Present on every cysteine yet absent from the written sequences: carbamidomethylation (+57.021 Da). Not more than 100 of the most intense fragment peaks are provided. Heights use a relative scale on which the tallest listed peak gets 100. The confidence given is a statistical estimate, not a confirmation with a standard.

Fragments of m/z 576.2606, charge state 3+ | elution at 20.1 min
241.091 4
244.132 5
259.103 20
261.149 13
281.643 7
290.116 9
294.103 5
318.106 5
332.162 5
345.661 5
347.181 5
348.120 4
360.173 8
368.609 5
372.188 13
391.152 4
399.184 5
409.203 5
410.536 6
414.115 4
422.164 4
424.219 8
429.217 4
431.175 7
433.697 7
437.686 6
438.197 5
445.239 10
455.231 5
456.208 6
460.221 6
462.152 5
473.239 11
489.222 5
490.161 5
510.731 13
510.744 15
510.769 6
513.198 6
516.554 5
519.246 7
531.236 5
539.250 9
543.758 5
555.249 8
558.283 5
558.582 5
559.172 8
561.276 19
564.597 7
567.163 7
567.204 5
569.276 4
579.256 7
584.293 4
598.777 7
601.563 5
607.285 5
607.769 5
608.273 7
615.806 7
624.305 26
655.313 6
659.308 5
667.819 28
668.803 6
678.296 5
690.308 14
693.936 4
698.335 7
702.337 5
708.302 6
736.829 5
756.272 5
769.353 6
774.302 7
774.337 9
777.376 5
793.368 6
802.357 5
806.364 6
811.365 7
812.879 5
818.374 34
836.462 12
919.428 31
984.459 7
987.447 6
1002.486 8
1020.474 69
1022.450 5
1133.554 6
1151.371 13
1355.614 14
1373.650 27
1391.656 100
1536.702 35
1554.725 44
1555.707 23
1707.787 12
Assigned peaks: {"internal-GSN-H2O": 241.091, "y_2-NH3": 244.132, "internal-GSN": 259.103, "b_3-H2O": 318.106, "y_5 2+": 345.661, "internal-GSNL": 372.188, "internal-YGSN": 422.164, "y_3": 424.219, "y_8 2+": 460.221, "y_9 2+": 510.744, "y_10-H2O 2+": 558.283, "y_4": 561.276, "y_11 2+": 624.305, "y_12-NH3 2+": 659.308, "y_12 2+": 667.819, "y_5": 690.308, "y_14-NH3 2+": 769.353, "y_15 2+": 806.364, "y_7": 818.374, "y_8": 919.428, "y_9": 1020.474, "y_10": 1133.554, "y_13-H2O": 1373.650, "y_13": 1391.656, "y_14-H2O": 1536.702, "y_14": 1554.725}
Putative peptide: DGYGSNLTTGAEHYNK 0.99
Error: +0.3 ppm
Share of listed intensity explained: 52%
Bond coverage: 12 of 15
Protein: TonB-dependent receptor (CCNA_00338, A0A0H3C5N1)
Neutral mass: 1725.760 Da

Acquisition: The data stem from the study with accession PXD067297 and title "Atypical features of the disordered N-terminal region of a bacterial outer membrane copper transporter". The specimen is from Caulobacter vibrioides NA1000. Sample conditions: strain: NA1000; medium: PYE. The sample was digested using trypsin. Data were collected on timsTOF Pro.